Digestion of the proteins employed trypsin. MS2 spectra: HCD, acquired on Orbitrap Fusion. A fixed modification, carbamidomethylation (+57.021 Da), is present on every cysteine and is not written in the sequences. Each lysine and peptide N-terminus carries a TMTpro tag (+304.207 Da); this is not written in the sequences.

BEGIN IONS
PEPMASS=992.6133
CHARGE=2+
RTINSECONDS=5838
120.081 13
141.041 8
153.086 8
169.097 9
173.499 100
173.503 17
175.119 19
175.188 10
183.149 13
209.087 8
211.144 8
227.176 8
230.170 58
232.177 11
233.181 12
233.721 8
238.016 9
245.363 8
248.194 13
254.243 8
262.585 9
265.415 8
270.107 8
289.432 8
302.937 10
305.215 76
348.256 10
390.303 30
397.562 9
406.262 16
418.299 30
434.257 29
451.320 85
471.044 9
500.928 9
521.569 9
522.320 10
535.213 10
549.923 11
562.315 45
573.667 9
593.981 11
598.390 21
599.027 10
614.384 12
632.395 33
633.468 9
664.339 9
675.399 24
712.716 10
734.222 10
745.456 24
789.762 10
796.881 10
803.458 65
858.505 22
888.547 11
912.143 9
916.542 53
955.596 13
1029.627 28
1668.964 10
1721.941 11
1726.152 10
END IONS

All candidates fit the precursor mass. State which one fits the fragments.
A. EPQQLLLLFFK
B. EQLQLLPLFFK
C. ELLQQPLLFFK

EQLQLLPLFFK (B).

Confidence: 0.99
Annotation: 451.32 (y1), 598.39 (y2), 745.46 (y3), 955.60 (y5), 434.26 (b1), 562.32 (b2), 675.40 (b3), 803.46 (b4), 916.54 (b5), 1029.63 (b6), 406.26 (a1), 888.55 (a5), 120.08 (F immonium), 305.22 (tag ion)